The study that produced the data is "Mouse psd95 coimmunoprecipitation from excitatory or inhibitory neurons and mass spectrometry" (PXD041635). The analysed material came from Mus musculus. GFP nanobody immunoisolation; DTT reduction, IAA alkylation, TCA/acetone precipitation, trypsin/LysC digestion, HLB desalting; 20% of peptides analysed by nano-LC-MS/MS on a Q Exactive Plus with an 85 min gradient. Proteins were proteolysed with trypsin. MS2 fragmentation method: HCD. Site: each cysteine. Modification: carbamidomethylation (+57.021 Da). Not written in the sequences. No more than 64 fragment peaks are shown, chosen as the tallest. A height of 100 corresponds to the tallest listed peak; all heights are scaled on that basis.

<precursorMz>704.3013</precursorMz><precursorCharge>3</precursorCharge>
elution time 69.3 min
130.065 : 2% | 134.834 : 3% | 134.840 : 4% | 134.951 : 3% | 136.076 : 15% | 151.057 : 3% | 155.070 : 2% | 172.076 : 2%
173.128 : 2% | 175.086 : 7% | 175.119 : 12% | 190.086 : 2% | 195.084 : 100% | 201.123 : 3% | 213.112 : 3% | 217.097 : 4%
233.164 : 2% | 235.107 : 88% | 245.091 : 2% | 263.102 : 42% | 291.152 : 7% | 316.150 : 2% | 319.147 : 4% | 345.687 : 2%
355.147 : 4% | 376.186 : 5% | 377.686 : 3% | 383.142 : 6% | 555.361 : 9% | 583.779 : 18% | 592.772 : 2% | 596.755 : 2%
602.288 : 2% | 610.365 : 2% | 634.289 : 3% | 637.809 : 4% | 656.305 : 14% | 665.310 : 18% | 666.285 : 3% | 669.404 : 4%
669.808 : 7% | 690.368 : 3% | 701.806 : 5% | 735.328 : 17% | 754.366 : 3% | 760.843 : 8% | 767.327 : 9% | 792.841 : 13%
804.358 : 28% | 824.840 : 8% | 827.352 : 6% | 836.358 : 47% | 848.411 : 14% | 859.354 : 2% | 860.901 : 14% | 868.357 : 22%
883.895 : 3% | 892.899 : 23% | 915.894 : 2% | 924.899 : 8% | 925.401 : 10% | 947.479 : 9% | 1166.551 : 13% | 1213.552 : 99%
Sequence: DFLSDMAM(ox)SEVDRFM(ox)ER
Assignment confidence: high
Formula: C87H135N23O32S3; Calculated mass: 2109.8806 Da; Precursor mass error: +0.7 ppm; Bonds covered: 9 of 16; From protein: Ras/Rap GTPase-activating protein SynGAP (Syngap1, F6SEU4); Position in protein: 463-479; Order not fixed by the main ion series: D1-F2, S9-D12, R13-E16
Identified fragments: {"y1": 175.12, "y5": 754.37, "y5++": 377.69, "y9++": 592.77, "y10++": 666.29, "y11++": 701.81, "y12++": 767.33, "y13++": 824.84, "y14++": 868.36, "y15++": 924.90, "b2": 263.10, "b3": 376.19, "y3-H2O++": 217.10, "y5-CH4SO": 690.37, "y5-CH4SO++": 345.69, "y10-CH4SO++": 634.29, "y11-CH4SO++": 669.81, "y12-CH4SO++": 735.33, "y13-CH4SO++": 792.84, "y14-CH4SO++": 836.36, "y14-H2O++": 859.35, "y15-CH4SO++": 892.90, "y15-H2O++": 915.89, "b2-H2O": 245.09, "a2": 235.11, "int. LSD": 316.15, "y15++ isotope": 925.40}